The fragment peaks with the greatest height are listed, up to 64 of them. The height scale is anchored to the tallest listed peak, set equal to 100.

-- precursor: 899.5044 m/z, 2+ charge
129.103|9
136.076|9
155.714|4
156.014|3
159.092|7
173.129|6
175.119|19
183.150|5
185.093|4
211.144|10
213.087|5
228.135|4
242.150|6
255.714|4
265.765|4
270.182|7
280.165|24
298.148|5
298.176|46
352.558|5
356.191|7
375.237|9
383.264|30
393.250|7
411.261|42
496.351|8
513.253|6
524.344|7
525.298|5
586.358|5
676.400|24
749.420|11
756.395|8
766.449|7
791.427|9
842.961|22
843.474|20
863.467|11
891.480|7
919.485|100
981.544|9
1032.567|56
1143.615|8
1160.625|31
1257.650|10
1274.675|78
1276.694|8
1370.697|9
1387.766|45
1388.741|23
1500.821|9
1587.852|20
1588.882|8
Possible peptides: {"LPSILNQLGADSLTSLR": "confident"}
Modifications: none | Cleavages seen: 12 of 16 | Protein: Transcription factor BTF3 (BTF3, P20290) | Position in protein: 147-163 | Residues whose order the peaks leave open: G9-A10, S12-T14, S15-L16
Peak labels: 175.119 (y1 +R) | 375.237 (y3 +SL) | 676.400 (y6 +SLT) | 791.427 (y7 +D) | 919.485 (y9 +GA) | 1032.567 (y10 +L) | 1160.625 (y11 +Q) | 1274.675 (y12 +N) | 1387.766 (y13 +L) | 842.961 (y16++ +PSI) | 211.144 (b2 +LP) | 298.176 (b3 +S) | 411.261 (b4 +I) | 524.344 (b5 +L) | 766.449 (b7 +NQ) | 1257.650 (y12-NH3) | 280.165 (b3-H2O) | 393.250 (b4-H2O) | 749.420 (b7-NH3) | 183.150 (a2) | 270.182 (a3) | 383.264 (a4) | 496.351 (a5) | 185.093 (internal PS) | 228.135 (internal LN) | 242.150 (internal QL) | 356.191 (internal LNQ)

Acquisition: The sample under study is from Homo sapiens. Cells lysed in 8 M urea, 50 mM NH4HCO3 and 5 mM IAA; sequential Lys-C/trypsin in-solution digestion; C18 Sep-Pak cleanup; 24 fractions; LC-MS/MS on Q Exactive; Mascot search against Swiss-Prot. Sample details: run type: fraction series; strain: MHCC97H; material: cells; health: hepatocellular carcinoma; method: Q Exactive, data-dependent LC-MS/MS; fraction: fraction 18. The peptide ions were fragmented by HCD.